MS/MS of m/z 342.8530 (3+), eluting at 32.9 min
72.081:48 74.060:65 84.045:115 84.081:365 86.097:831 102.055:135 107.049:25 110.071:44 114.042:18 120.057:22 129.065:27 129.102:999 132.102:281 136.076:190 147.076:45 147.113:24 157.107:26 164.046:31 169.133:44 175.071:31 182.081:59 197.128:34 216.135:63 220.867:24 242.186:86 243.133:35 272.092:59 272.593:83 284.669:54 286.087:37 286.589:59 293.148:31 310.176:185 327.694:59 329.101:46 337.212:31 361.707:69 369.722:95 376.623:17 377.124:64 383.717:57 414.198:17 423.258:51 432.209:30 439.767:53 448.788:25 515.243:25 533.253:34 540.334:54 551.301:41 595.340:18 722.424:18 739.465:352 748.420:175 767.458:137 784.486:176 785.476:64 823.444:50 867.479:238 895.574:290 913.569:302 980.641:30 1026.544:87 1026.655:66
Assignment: SSKETAIKY
Probability: 99%
Theoretical neutral mass: 1025.5393 Da | Error: -2.1 ppm | Bonds covered: 6 of 8 | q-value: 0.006 | From protein: Probable ATP-dependent RNA helicase DHX40 (DHX40, Q8IX18) | Position in protein: 140-148 | Precursor neutral mass: 1025.537 Da
Peak assignments: immonium T at 74.060; immonium E-H2O at 84.045; immonium K-NH3 at 84.081; immonium L/I at 86.097; immonium E at 102.055; immonium Y at 136.076; a2 at 147.076; b2 at 175.071; y1 at 182.081; y2-NH3 at 293.148; y2 at 310.176; b4-H2O at 414.198; y3 at 423.258; b4 at 432.209; b5-H2O at 515.243; b5 at 533.253; y5 at 595.340; prec at 1026.544

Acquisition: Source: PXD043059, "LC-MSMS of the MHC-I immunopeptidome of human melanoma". The sample material stems from Homo sapiens. There was no protease digestion in this experiment. Which instrument? orbitrap.